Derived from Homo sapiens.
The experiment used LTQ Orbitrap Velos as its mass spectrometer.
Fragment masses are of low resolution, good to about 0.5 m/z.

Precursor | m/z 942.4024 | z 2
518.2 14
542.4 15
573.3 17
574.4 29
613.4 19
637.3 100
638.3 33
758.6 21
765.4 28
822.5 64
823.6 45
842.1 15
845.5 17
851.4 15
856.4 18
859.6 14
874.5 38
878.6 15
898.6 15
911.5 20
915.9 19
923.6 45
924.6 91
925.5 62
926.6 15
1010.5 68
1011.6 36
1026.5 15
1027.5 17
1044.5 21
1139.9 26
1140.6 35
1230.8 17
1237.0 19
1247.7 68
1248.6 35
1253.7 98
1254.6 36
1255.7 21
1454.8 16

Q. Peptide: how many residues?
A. The peptide is 17 residues long.

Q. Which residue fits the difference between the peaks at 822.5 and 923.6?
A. Difference 101.1, in line with threonine (T) (residue mass 101.0).

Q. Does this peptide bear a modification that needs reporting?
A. Yes, the peptide carries oxidation on M15 and oxidation on M17.

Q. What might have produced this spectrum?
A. DEDASINESTGKPQM[Oxidation]VM[Oxidation] [0.99]

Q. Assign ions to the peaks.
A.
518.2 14 b5
542.4 15 unknown
573.3 17 unknown
574.4 29 unknown
613.4 19 b6-H2O
637.3 100 y5
638.3 33 y5 isotope
758.6 21 unknown
765.4 28 y6
822.5 64 y7
823.6 45 unknown
842.1 15 unknown
845.5 17 unknown
851.4 15 unknown
856.4 18 b8-H2O
859.6 14 unknown
874.5 38 b8
878.6 15 unknown
898.6 15 unknown
911.5 20 unknown
915.9 19 unknown
923.6 45 y8
924.6 91 unknown
925.5 62 unknown
926.6 15 unknown
1010.5 68 y9
1011.6 36 y9 isotope
1026.5 15 unknown
1027.5 17 unknown
1044.5 21 b10-H2O
1139.9 26 unknown
1140.6 35 unknown
1230.8 17 b12-NH3
1237.0 19 unknown
1247.7 68 b12
1248.6 35 b12 isotope
1253.7 98 y11
1254.6 36 y11 isotope
1255.7 21 unknown
1454.8 16 b14-H2O

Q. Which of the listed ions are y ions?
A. y5, y6, y7, y8, y9 and y11.

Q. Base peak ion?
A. What appears at m/z 637.3 is y5, namely the last 5 residues (PQMVM), charge 1+.

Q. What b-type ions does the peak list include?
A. b5, b8 and b12.